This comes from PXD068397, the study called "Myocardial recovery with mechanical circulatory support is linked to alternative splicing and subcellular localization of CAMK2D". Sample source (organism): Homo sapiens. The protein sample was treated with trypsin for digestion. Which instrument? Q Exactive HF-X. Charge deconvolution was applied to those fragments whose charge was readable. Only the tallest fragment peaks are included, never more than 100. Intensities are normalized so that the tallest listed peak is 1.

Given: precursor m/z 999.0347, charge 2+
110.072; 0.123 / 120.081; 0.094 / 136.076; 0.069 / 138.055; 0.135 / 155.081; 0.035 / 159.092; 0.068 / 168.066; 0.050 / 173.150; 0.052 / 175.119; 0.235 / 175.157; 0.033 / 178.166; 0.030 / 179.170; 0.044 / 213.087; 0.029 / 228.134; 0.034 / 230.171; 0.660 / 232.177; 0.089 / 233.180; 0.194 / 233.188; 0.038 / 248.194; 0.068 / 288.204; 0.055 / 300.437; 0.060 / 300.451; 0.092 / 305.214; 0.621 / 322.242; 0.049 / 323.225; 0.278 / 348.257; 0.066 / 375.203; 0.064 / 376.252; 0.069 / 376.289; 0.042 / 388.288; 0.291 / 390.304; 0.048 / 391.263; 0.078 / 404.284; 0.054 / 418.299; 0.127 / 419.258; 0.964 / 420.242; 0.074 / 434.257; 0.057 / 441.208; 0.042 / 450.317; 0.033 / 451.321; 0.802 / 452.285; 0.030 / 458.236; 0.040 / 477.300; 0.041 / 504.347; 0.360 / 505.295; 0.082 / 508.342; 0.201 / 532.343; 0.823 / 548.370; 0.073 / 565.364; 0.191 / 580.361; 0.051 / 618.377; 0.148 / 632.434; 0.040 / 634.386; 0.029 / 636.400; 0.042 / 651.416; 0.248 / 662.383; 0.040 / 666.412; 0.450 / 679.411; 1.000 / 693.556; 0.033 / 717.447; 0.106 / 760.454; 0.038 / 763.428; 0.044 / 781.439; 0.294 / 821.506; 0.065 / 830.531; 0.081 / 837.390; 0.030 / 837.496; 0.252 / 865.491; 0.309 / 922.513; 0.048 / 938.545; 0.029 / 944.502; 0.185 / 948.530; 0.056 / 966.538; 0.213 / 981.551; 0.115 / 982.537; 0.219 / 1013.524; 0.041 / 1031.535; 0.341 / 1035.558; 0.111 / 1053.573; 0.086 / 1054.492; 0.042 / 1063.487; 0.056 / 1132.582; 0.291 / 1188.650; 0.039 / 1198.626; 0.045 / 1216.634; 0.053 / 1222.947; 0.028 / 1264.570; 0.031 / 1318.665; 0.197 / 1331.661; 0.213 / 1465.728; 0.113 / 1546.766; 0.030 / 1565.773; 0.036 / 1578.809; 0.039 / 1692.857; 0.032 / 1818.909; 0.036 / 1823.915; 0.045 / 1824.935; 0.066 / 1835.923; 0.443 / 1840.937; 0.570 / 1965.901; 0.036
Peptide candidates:
1. (tmtpro)-NLFWTSYDTNK(tmtpro): confident, 99%
Share of listed intensity explained: 58%
Protein's organism: Homo sapiens
Precursor neutral mass: 1996.055 Da
Fragment assignments: 451.32: y1, 565.36: y2, 666.41: y3, 781.44: y4, 944.50: y5, 1031.54: y6, 1132.58: y7, 1318.67: y8, 1465.73: y9, 1578.81: y10, 419.26: b1, 532.34: b2, 679.41: b3, 865.49: b4, 966.54: b5, 1053.57: b6, 1216.63: b7, 1331.66: b8, 763.43: y4-H2O, 1013.52: y6-H2O, 662.38: b3-NH3, 948.53: b5-H2O, 1035.56: b6-H2O, 1198.63: b7-H2O, 391.26: a1, 504.35: a2, 651.42: a3, 837.50: a4, 938.55: a5, 120.08: immonium F, 136.08: immonium Y, 159.09: immonium W, 305.21: intact tag